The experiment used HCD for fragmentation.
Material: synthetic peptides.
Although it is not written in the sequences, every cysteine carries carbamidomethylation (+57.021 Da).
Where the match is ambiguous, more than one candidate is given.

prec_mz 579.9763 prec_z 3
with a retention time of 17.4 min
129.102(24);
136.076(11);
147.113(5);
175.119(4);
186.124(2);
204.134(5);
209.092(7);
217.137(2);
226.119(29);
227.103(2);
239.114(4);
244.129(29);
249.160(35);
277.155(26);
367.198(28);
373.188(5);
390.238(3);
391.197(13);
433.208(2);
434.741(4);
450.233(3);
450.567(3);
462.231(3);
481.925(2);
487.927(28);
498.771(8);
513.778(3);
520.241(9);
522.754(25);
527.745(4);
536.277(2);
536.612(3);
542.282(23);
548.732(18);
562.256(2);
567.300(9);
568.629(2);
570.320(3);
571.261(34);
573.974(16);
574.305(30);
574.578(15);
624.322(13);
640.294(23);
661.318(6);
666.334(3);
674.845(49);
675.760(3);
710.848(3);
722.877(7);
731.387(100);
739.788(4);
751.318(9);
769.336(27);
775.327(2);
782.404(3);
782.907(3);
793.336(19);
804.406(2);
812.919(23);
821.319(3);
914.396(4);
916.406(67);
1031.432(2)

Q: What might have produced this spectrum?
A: LYLTNHQRIHTGER
Reliability: 99%

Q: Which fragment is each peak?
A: 136.08 = immonium Y, 175.12 = y1, 239.11 = int(HT), 249.16 = a2, 277.16 = b2, 390.24 = b3, 434.74 = y7^2, 450.23 = y11^3, 450.57 = y11^3 iso1, 462.23 = y4, 487.93 = y12^3, 498.77 = y8^2, 513.78 = b8^2, 542.28 = y13^3, 567.30 = y9^2, 570.32 = b9^2, 573.97 = precursor-H2O^3, 574.31 = precursor-NH3^3, 624.32 = y10^2, 666.33 = y11-NH3^2, 674.85 = y11^2, 722.88 = y12-NH3^2, 731.39 = y12^2, 782.40 = b13^2, 782.91 = b13^2 iso1, 804.41 = y13-NH3^2, 812.92 = y13^2